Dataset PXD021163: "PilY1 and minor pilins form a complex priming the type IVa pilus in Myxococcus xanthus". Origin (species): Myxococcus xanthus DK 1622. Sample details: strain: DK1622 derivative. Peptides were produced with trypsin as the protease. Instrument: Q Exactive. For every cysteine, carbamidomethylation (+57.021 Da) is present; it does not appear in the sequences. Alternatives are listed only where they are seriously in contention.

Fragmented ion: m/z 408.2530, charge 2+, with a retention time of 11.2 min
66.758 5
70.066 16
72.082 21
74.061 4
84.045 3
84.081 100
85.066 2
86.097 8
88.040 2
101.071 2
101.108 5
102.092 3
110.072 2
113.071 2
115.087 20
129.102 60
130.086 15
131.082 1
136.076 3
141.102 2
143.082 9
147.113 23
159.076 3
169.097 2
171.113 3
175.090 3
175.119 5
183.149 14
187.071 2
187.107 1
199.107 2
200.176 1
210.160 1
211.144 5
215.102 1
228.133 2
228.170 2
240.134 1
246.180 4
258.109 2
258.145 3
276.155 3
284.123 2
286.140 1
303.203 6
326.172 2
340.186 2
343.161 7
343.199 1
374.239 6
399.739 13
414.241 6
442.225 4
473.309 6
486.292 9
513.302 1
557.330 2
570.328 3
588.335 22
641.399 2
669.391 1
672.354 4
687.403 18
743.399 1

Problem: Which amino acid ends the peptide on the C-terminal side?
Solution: K = lysine.

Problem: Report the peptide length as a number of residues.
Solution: Length: 8 residues.

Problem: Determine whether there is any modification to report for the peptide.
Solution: None to report.

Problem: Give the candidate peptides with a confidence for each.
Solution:
1. KVDVAGVK - 0.99

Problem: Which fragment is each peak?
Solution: 147.113: y1 | 246.180: y2 | 303.203: y3 | 374.239: y4 | 473.309: y5 | 588.335: y6 | 687.403: y7 | 228.170: b2 | 343.199: b3 | 513.302: b5 | 570.328: b6 | 669.391: b7 | 129.102: y1-H2O | 130.086: y1-NH3 | 210.160: b2-H2O | 211.144: b2-NH3 | 326.172: b3-NH3 | 101.108: a1 | 200.176: a2 | 641.399: a7 | 399.739: parent-NH3++ | 228.133: int VAG | 286.140: int DVA | 343.161: int DVAG | 72.082: imm. V | 84.081: imm. K-NH3 | 88.040: imm. D